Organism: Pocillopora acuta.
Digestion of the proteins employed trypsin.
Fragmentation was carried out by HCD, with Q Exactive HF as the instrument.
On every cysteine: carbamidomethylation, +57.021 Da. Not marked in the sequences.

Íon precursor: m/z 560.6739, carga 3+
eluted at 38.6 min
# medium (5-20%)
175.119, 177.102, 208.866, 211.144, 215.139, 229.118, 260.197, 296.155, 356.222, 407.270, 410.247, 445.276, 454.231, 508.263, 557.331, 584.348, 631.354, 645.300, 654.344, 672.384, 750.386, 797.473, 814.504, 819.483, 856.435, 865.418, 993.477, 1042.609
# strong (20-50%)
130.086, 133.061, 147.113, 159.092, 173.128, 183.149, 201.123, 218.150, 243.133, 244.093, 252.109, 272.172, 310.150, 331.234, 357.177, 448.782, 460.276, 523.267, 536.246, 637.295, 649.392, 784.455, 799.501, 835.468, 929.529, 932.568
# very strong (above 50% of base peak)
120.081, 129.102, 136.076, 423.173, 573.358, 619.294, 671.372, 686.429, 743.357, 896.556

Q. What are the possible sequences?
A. SIKEVNIPILQNALK (0.99)

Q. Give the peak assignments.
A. y1-H2O at 129.102, y1-NH3 at 130.086, y1 at 147.113, a2 at 173.128, b2 at 201.123, y2 at 260.197, y3 at 331.234, y4 at 445.276, y8++ at 448.782, b5 at 557.331, b6-NH3 at 654.344, b6 at 671.372, b7 at 784.455, y7 at 799.501, y8 at 896.556
Further peaks fit a co-eluting peptide: HNGNLTLDQIIEIAK, 3+, precursor 560.31. Ions: y2 at 218.150, b2 at 252.109, b4 at 423.173, y4 at 460.276, y5 at 573.358, b7 at 750.386, y7 at 814.504, b8 at 865.418, y8 at 929.529, b9 at 993.477, y9 at 1042.609